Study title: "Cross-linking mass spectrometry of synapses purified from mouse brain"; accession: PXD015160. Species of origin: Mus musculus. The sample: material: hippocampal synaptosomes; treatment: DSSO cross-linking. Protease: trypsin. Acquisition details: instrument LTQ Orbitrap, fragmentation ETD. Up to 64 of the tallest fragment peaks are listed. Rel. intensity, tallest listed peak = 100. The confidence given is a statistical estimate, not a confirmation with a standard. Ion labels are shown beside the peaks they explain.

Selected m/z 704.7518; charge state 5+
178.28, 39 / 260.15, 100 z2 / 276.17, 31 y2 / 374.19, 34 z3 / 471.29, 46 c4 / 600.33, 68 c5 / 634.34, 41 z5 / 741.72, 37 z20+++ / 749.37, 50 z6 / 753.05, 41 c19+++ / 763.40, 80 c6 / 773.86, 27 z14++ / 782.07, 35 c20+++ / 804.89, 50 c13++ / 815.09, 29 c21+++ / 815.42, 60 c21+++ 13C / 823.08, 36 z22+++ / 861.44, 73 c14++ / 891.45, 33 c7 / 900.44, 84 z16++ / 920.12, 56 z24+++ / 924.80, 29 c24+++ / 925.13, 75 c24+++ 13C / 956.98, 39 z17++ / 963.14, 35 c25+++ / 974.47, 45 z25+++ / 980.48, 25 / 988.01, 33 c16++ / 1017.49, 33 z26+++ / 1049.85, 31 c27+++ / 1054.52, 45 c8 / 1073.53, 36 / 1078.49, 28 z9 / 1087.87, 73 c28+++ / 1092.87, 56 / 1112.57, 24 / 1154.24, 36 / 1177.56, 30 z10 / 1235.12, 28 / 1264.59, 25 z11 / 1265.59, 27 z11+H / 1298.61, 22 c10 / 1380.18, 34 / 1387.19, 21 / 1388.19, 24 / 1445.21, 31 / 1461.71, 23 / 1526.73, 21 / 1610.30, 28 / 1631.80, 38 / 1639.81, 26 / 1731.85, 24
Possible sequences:
1. DIKPEYQYM[Oxidation]PRPGLRPAPNSVDVDDFINTR, 99%
Chemical formula: C155H239N43O49S; Theoretical neutral mass: 3518.7253 Da; Share of listed intensity explained: 76%; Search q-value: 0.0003; Protein: Cadherin-11 (Cdh11, P55288); Location: 695-724; Species: Mus musculus; Order not fixed by the main ion series: D1-P4, M9-P10, R11-G13, R15-P16, A17-N19, D22-D24, F26-I27, T29-R30